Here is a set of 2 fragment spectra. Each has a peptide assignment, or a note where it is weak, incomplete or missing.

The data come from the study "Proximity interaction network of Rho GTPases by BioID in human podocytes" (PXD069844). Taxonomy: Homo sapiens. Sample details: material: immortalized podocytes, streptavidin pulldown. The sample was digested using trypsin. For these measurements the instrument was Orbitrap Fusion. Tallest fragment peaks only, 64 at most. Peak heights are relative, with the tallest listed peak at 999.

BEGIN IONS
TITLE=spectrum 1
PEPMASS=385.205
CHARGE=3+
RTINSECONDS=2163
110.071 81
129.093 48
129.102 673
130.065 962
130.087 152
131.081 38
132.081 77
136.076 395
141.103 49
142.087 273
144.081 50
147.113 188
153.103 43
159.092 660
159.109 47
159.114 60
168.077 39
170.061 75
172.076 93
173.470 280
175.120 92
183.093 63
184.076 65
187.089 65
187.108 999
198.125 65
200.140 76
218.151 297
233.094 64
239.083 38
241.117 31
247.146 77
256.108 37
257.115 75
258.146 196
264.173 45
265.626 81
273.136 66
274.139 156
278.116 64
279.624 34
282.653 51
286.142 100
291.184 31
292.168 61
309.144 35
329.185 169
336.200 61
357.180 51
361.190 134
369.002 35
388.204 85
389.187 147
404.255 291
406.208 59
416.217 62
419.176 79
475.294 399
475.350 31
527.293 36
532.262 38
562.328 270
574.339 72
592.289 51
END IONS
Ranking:
- KYNWSAK[Carboxymethyl]AK (75%)
Labelled peaks: y1-18 at 129.102, y1-17 at 130.087, imm Y at 136.076, y1 at 147.113, imm W at 159.092, y2-18 at 200.140, y2 at 218.151, a2 at 264.173, b2 at 292.168, internal AK[Carboxymethyl]A at 329.185, b3-18 at 388.204, b3-17 at 389.187, y3 at 404.255, b3 at 406.208, internal SAK[Carboxymethyl]A at 416.217, y4 at 475.294, y5 at 562.328, b4 at 592.289

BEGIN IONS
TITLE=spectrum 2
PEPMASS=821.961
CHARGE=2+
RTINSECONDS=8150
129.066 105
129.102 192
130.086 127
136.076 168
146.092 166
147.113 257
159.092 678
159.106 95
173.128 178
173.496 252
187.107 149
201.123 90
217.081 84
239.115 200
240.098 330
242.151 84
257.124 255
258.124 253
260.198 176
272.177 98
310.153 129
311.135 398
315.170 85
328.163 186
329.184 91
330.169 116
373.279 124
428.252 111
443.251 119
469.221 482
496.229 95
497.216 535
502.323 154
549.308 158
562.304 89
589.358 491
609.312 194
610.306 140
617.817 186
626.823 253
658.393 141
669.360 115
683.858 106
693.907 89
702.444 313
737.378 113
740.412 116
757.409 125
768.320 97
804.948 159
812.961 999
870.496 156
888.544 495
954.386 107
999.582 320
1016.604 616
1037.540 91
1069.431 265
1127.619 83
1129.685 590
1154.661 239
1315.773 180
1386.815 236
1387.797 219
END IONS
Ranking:
- QQAWIQK[Carboxymethyl]ISELIK (75%)
Labelled peaks: y1-18 at 129.102, y1-17 at 130.086, y1 at 147.113, imm W at 159.092, internal IS-28 at 173.128, internal IS at 201.123, internal SE at 217.081, b2-18 at 239.115, b2-17 at 240.098, internal IQ at 242.151, b2 at 257.124, internal AW at 258.124, y2 at 260.198, b3-18 at 310.153, b3-17 at 311.135, internal QK[Carboxymethyl] at 315.170, b3 at 328.163, internal ISE at 330.169, y3 at 373.279, internal IQK[Carboxymethyl] at 428.252, internal ISEL at 443.251, b4-18 at 496.229, b4-17 at 497.216, y4 at 502.323, b9-18(2+) at 562.304, y5 at 589.358, b5-18 at 609.312, b5-17 at 610.306, b10-18(2+) at 626.823, y10(2+) at 658.393, b11-17(2+) at 683.858, y11(2+) at 693.907, y6 at 702.444, b6-18 at 737.378, parent-18(2+) at 812.961, y7 at 888.544, y8-17 at 999.582, y8 at 1016.604, b8-17 at 1037.540, y9 at 1129.685, y10 at 1315.773, y11 at 1386.815